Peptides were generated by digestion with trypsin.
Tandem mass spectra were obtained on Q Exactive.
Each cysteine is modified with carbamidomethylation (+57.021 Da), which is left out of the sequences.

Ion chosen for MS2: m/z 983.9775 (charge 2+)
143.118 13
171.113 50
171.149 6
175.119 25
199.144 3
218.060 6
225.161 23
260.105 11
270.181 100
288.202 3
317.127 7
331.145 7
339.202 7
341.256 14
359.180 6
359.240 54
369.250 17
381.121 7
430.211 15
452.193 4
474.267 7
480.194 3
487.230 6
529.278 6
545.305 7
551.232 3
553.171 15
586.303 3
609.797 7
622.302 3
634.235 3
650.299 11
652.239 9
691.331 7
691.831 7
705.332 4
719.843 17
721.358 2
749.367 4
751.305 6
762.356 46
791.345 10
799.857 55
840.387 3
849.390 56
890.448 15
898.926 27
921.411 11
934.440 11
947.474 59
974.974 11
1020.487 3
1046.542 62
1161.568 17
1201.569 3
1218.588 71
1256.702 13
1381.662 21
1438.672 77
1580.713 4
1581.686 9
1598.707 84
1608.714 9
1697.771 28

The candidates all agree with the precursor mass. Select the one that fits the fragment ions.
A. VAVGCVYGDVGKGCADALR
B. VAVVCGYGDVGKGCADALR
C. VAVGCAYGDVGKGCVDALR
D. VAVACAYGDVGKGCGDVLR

VAVVCGYGDVGKGCADALR, labeled B. Tally of matched b and y ions: 28 for A, 33 for B, 14 for C and 10 for D.

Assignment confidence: 99%
Annotation: {"175.12": "y1+", "288.20": "y2+", "359.24": "y3+", "474.27": "y4+", "545.31": "y5+", "705.33": "y6+", "762.36": "y7+", "890.45": "y8+", "947.47": "y9+", "1046.54": "y10+", "1161.57": "y11+", "1218.59": "y12+", "609.80": "y12++", "1381.66": "y13+", "691.33": "y13++", "1438.67": "y14+", "719.84": "y14++", "1598.71": "y15+", "799.86": "y15++", "1697.77": "y16+", "849.39": "y16++", "898.93": "y17++", "934.44": "y18++", "171.11": "b2+", "270.18": "b3+", "369.25": "b4+", "529.28": "b5+", "586.30": "b6+", "749.37": "b7+", "921.41": "b9+", "1020.49": "b10+", "1608.71": "b16+", "840.39": "b17++", "1201.57": "y12-NH3+", "1581.69": "y15-NH3+", "791.35": "y15-NH3++", "143.12": "a2+", "341.26": "a4+", "1580.71": "a16+", "974.97": "precursor-H2O++", "171.15": "int. VV-CO", "199.14": "int. VV", "218.06": "int. CG", "260.11": "int. VC", "317.13": "int. VCG", "381.12": "int. CGY", "430.21": "int. AVVC", "480.19": "int. VCGY", "691.83": "y13++ isotope"}